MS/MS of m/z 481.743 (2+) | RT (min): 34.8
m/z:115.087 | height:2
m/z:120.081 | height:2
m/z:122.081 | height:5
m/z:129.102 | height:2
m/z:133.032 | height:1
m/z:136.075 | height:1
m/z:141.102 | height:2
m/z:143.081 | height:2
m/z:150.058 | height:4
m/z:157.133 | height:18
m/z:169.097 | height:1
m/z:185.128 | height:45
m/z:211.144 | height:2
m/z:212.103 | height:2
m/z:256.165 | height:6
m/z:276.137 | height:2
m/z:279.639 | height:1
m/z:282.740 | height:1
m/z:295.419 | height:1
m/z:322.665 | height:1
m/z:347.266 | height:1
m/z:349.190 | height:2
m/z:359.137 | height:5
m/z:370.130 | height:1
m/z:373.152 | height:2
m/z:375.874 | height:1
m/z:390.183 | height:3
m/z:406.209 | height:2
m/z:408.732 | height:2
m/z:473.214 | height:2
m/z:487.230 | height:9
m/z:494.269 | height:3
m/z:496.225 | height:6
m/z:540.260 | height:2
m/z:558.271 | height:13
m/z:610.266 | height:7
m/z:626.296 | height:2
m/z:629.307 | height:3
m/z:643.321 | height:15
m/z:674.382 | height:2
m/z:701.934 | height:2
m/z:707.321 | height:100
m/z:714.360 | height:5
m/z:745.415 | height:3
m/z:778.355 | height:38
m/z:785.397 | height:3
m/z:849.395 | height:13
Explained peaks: 115.087 [AA-CO internal] | 141.102 [AP-CO internal] | 143.081 [AA internal] | 150.058 [y1] | 157.133 [a2] | 169.097 [AP internal] | 185.128 [b2] | 212.103 [PN internal] | 256.165 [b3] | 276.137 [M[+15.9949]K internal] | 349.190 [y3] | 359.137 [PNM[+15.9949] internal] | 390.183 [NM[+15.9949]K internal] | 487.230 [PNM[+15.9949]K internal] | 496.225 [y4] | 558.271 [PNM[+15.9949]KA internal] | 610.266 [y5] | 643.321 [y6-CH4SO] | 707.321 [y6] | 714.360 [y7-CH4SO] | 778.355 [y7] | 785.397 [y8-CH4SO] | 849.395 [y8]
Top candidate: IAAPNM[+15.9949]KAM, very high, 99%
Molecular formula: C40H71N11O12S2
Explained intensity: 87%
Cleavages seen: 7 of 8
Protein match: Structural maintenance of chromosomes protein 1A (SMC1A, Q14683)
Protein positions: 1020-1028

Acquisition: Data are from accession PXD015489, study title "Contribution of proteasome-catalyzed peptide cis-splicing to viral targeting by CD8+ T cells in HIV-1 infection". Sample: Homo sapiens. Sample details: strain: CD4.221 HLA-C*03:03 transfectant; material: B cell line cells; treatment: HIV-1 NL4-3 infection; extract: HLA class I-bound peptides (W6/32 immunoprecipitation). The peptides were not produced by a protease digestion step. The instrument used was Orbitrap Fusion Lumos.